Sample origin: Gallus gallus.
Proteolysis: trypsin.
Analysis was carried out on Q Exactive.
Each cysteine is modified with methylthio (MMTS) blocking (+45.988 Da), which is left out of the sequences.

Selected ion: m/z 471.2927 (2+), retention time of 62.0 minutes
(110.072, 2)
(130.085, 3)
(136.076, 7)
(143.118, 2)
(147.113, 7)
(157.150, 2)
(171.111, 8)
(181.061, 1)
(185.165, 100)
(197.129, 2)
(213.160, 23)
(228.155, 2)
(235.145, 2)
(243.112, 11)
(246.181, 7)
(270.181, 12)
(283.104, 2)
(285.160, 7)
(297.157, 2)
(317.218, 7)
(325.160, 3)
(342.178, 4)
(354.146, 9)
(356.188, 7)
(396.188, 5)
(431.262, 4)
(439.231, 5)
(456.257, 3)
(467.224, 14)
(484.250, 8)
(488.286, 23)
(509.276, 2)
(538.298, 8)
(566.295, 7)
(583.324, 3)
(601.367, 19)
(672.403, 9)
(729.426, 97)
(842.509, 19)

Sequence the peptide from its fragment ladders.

The 2+ precursor at m/z 471.2927 corresponds to a neutral mass of 940.571 Da.

y ions in order from the C-terminus, measured from water plus a proton (19.018):
y1 147.113: +128.095 = K
y2 246.181: +99.068 = V
y3 317.218: +71.037 = A
y4 431.262: +114.044 = N
y5 488.286: +57.024 = G
y6 601.367: +113.081 = L/I
y7 672.403: +71.036 = A
y8 729.426: +57.023 = G
y9 842.509: +113.083 = L/I
Delta mass, final y ion to intact peptide (MH+): 99.07 = V

b-ion ladder, read starting at the N-terminus, from a single proton (1.007):
b2 213.160: +212.153 = a gap that fits L/I + V (order open)
b3 270.181: +57.021 = G

Match: VLGALGNAVK, calculated mass 940.571 Da. Note that the steps do not separate L from I.

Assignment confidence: 99%
Identified fragments: 130.085 (y1-NH3); 143.118 (int LG-CO); 147.113 (y1); 171.111 (int LG); 185.165 (a2); 213.160 (b2); 246.181 (y2); 270.181 (b3); 317.218 (y3); 342.178 (int GNAV); 431.262 (y4); 488.286 (y5); 601.367 (y6); 672.403 (y7); 729.426 (y8); 842.509 (y9)